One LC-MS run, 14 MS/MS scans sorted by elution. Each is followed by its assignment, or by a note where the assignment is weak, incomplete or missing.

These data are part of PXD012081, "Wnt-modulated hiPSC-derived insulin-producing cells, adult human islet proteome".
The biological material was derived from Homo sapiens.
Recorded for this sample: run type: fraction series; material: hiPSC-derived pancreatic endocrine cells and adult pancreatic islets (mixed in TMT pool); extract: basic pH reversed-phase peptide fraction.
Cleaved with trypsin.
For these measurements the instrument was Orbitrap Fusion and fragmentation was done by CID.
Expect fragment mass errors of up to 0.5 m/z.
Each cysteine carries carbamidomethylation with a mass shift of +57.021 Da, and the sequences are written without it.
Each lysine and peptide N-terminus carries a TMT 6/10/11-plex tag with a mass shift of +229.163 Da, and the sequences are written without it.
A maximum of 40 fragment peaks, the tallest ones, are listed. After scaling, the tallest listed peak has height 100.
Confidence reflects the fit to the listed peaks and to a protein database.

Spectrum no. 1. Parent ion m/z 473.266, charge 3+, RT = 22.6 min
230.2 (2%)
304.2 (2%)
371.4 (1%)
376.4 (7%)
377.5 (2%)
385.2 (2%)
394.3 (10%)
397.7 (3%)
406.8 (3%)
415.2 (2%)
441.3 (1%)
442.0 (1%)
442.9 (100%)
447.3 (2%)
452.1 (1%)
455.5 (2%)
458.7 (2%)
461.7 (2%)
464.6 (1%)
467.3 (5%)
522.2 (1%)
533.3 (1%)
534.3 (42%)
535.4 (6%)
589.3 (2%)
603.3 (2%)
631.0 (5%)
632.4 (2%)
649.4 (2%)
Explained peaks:
mz,ion
376.4,y1
534.3,y3
406.8,y5^2
442.9,b5^2
632.4,y4-NH3
397.7,y5-H2O^2
467.3,prec-H2O^3
377.5,y1 13C
535.4,y3 13C
Peptide call: RGYYN(+0.98)GTK (85%)
Modified residues: deamidation on N5; Explained intensity: 80%; Residues whose order the peaks leave open: R1-Y3, Y4-N5, G6-T7

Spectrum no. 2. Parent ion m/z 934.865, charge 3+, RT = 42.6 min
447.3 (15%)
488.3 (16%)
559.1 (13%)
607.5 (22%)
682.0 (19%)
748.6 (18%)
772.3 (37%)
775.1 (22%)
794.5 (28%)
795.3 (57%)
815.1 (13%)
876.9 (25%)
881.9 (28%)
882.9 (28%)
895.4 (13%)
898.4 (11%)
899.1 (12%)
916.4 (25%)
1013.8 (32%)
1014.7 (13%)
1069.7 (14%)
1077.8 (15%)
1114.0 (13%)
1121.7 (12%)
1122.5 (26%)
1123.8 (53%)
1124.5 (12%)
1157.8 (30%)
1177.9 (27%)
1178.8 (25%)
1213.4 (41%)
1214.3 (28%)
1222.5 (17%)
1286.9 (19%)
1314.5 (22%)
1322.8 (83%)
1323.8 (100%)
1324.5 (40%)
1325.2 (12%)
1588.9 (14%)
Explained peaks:
mz,ion
447.3,y2
775.1,y6
682.0,y9^2
795.3,y11^2
895.4,y13^2
1122.5,y15^2
748.6,y15^3
1157.8,y16^2
772.3,y16^3
1222.5,y17^2
815.1,y17^3
488.3,b2
559.1,b3
607.5,b7^2
899.1,b10^2
1013.8,b12^2
1077.8,b14^2
1177.9,b16^2
1213.4,b7 or b17^2
Peptide call: EEAPKAEPEKTEGAAEAK at M+1 (99%)
Modified residues: only the fixed ones; Explained intensity: 42%; Residues whose order the peaks leave open: P4-K5, A6-E7, P8-E9, T11-E12, G13-A14, A15-E16, A17-K18

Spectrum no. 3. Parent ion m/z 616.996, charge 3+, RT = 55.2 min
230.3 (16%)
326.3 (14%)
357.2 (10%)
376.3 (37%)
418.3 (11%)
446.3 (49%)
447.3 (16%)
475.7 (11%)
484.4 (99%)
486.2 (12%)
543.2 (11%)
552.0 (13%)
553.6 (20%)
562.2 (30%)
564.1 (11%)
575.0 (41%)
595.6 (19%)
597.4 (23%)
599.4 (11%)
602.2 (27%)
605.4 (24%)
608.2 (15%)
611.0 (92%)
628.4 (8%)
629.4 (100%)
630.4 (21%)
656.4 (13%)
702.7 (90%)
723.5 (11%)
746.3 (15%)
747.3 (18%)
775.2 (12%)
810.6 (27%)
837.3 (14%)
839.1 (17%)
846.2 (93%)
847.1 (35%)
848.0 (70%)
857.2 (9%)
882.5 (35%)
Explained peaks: no assignments
Peptide call: no peptide assigned

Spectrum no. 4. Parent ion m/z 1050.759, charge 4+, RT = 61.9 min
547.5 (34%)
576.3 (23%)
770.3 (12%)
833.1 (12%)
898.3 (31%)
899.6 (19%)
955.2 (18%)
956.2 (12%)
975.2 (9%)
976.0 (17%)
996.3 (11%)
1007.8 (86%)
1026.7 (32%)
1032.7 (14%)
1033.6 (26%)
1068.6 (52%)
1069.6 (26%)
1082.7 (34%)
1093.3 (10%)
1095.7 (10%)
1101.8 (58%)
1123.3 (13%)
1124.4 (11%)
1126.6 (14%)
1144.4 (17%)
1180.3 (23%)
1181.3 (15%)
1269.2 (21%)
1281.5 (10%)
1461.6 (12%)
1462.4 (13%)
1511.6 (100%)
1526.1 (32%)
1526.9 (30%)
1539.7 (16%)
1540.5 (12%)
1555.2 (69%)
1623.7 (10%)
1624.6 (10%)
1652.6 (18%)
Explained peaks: no assignments
Peptide call: unknown

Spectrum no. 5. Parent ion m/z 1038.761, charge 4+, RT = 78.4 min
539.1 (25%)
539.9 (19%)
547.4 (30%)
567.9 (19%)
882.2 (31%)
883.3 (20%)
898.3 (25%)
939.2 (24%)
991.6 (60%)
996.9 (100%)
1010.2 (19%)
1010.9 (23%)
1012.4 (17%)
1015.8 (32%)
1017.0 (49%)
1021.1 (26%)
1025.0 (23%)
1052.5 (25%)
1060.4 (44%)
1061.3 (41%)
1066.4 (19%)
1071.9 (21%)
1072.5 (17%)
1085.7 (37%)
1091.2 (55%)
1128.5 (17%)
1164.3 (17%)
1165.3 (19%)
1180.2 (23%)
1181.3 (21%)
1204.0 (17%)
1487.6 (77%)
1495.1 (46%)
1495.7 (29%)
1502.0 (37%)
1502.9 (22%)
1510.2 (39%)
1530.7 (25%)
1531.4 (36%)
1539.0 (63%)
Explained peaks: no assignments
Peptide call: unassigned

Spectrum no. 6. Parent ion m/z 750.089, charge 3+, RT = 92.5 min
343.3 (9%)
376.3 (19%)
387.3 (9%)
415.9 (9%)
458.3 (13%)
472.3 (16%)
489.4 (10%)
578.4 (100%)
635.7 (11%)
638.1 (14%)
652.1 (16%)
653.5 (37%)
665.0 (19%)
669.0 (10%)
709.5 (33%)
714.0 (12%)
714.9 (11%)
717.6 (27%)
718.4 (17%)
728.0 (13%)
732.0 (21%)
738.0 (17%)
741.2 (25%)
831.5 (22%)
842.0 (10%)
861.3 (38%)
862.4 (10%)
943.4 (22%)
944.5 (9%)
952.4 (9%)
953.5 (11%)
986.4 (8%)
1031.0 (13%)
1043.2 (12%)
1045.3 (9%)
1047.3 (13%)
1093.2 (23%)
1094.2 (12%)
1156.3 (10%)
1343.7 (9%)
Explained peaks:
mz,ion
376.3,y1
489.4,y2
717.6,y4
653.5,y9^2
387.3,b3^2
415.9,b4^2
943.4,b5
578.4,b7^2
652.1,b8^2
709.5,b9^2
472.3,b5^2 or y2-NH3
831.5,y5 or y13^2
944.5,b5 13C
Peptide call: KGEGLPN(+0.98)FDNNNIK (98%)
Modified residues: deamidation on N7; Explained intensity: 46%; Residues whose order the peaks leave open: K1-E3, P6-N7

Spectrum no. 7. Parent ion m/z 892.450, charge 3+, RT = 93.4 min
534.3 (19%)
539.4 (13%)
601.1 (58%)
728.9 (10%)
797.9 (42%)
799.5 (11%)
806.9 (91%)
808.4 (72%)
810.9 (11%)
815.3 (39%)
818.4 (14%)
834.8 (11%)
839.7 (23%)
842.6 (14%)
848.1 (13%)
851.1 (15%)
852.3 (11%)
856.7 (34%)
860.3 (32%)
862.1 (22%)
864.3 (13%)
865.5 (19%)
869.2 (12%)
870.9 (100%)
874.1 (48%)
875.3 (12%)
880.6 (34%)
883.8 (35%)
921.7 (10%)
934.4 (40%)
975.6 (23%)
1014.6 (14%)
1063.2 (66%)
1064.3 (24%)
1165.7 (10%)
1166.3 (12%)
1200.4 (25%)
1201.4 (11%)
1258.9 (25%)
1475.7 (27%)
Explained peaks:
mz,ion
534.3,y3
975.6,y7
1200.4,y10
601.1,y10^2
806.9,y16^2
842.6,y17^2
934.4,y19^2
1063.2,y22^2
808.4,b6
1475.7,b15
851.1,b18^2
815.3,y6 or b17^2
1201.4,y10 13C
Peptide call: SSFGAEPSAPGGGGSPGACPALGTK (90%)
Modified residues: only the fixed ones; Explained intensity: 45%; Residues whose order the peaks leave open: S1-F3, G4-E6, P7-S8, P10-S15, P16-A18, C19-L22, G23-K25

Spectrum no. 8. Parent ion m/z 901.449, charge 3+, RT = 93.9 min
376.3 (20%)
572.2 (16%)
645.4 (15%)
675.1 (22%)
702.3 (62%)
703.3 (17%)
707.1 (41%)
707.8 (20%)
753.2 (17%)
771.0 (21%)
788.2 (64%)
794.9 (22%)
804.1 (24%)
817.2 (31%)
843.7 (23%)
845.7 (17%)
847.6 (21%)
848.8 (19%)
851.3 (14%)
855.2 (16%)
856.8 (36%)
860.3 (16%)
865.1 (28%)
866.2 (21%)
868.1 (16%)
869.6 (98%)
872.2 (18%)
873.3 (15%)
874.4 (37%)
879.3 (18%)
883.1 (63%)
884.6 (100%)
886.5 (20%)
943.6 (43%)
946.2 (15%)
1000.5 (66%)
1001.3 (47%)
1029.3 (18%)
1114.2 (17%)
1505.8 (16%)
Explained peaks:
mz,ion
376.3,y1
645.4,y4
702.3,y5
817.2,y6
946.2,y7
794.9,y12^2
851.3,y13^2
572.2,b3
872.2,b6
1114.2,b8
1505.8,b11
753.2,b11^2
879.3,b13^2
943.6,b14^2
1000.5,b15^2
1029.3,b16^2
855.2,b6-NH3
703.3,y5 13C
Peptide call: DQVTAQEIFQ(+0.98)DNHEDGPTAK (55%); alternatively DQVTAQEIFQDN(+0.98)HEDGPTAK (40%)

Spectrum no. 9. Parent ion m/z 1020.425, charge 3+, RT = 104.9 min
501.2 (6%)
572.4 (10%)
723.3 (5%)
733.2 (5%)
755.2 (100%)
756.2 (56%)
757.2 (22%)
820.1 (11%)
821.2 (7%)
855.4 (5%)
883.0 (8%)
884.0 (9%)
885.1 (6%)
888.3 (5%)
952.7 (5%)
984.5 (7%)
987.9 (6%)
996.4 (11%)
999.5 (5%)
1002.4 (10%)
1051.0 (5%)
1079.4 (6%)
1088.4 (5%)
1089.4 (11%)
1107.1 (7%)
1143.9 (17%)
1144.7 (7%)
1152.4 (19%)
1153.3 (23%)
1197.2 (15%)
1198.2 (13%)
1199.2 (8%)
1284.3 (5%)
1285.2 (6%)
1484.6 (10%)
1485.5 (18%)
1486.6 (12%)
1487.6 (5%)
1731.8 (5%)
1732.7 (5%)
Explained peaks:
mz,ion
755.2,y5
996.4,y7
888.3,y15^2
1484.6,b12
1731.8,b14
1088.4,b19^2
1152.4,b20^2
1079.4,b19-H2O^2
1143.9,b20-H2O^2 or b20-NH3^2
756.2,y5 13C
1732.7,b14 13C
Peptide call: TGSCCGPTFSSLSCGGGCLQPCCYR at M+1 (80%)

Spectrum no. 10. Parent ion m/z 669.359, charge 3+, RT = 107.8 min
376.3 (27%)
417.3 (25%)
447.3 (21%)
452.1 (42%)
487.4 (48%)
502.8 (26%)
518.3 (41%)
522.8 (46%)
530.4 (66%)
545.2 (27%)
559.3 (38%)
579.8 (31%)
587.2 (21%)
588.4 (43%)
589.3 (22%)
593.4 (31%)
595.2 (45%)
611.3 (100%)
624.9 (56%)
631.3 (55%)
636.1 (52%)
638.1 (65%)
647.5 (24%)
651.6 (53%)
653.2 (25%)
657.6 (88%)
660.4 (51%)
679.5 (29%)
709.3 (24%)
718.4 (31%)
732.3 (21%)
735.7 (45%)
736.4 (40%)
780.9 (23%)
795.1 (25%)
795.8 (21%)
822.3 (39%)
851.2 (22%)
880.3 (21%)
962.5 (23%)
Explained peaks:
mz,ion
417.3,y3
518.3,y4
631.3,y5
732.3,y6
962.5,y8
487.4,b8^2
522.8,b9^2
587.2,b10^2
638.1,b11^2
795.8,b14^2
679.5,b12-H2O^2
851.2,b15-H2O^2
Peptide call: TQSAEVGAAETTLTELR (90%)
Modified residues: only the fixed ones; Explained intensity: 27%; Residues whose order the peaks leave open: T1-A8, E15-R17

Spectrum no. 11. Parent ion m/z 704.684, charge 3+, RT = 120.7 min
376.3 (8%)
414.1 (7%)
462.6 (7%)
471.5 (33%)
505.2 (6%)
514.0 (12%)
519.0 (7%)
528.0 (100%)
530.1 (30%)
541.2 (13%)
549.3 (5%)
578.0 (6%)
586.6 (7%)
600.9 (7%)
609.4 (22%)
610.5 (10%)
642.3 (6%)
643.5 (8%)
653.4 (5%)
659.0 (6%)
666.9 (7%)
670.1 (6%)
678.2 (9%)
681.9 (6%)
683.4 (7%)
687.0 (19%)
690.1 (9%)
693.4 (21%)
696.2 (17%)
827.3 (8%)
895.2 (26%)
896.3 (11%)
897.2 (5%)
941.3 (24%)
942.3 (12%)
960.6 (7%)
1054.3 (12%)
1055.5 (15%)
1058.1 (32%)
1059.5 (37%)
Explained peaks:
mz,ion
895.2,y7
1058.1,y8
530.1,y8^2
586.6,y9^2
643.5,y10^2
414.1,b2
642.3,b4
827.3,b6
941.3,b7
1054.3,b8
528.0,b8^2
609.4,b9^2
666.9,b10^2
693.4,b11-H2O^2
896.3,y7 13C
942.3,b7 13C
Peptide call: LALDGQNIYN(+0.98)ACCTLR (80%)

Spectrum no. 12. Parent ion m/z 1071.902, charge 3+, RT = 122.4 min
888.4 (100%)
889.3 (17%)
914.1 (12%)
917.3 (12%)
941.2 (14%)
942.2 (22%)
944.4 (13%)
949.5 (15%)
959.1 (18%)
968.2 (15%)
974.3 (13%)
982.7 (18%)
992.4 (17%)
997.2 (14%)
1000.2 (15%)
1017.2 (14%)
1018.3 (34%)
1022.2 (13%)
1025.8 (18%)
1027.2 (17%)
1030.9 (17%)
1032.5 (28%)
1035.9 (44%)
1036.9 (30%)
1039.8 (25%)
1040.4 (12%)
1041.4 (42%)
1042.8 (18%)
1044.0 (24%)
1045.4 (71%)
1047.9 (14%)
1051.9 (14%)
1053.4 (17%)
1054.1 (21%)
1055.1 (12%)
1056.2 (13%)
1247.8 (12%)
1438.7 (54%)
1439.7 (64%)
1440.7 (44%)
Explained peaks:
mz,ion
942.2,y21^2
1035.9,b23^2
Peptide call: MAAAVLSGPSAGSAAGVP(+15.99)GGTGGLSAVSSGPRLR at M+2 (30%); alternatively M(+15.99)AAAVLSGPSAGSAAGVPGGTGGLSAVSSGPRLR at M+2 (20%)

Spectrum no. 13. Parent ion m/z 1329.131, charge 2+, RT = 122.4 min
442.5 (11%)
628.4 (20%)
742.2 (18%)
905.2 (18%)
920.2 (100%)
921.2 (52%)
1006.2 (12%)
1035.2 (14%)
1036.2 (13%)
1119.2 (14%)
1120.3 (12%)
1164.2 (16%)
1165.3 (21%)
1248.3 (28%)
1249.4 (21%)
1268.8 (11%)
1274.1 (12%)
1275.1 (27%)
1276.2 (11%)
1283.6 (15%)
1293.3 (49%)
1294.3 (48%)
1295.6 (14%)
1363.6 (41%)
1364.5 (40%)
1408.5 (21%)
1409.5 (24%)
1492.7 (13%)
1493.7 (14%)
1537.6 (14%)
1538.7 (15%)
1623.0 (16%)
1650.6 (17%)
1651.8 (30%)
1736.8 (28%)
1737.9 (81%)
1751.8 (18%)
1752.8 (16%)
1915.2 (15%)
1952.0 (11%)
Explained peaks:
mz,ion
920.2,y8
1035.2,y9
1293.3,y11
1408.5,y12
1537.6,y13
1650.6,y14
1751.8,y15
442.5,b2
628.4,b4
742.2,b5
905.2,b6
1119.2,b8
1248.3,b9
1363.6,b10
1492.7,b11
1736.8,b13
1952.0,b15
1006.2,b7 or y17-H2O^2
1164.2,y10 or y20^2
921.2,y8 13C
1120.3,b8 13C
1249.4,b9 13C
1294.3,y11 13C
1364.5,b10 13C
1493.7,b11 13C
1538.7,y13 13C
1752.8,y15 13C
Peptide call: VLGENYTLEDEEDSQICTVGR at M+1 (70%); alternatively VLGENYTLEDEEDSQ(+0.98)ICTVGR (5%)

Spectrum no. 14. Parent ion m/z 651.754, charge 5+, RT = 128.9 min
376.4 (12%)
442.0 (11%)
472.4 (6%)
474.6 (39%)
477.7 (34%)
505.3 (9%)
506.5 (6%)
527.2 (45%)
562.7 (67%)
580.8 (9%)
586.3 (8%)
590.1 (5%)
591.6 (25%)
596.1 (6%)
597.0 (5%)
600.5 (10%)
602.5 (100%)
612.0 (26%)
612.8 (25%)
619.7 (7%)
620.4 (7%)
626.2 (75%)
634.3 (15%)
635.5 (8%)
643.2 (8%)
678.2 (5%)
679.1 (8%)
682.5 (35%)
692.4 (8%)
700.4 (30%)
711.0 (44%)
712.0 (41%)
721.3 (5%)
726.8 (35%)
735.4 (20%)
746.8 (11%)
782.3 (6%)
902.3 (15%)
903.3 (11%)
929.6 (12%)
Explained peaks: no assignments
Peptide call: none found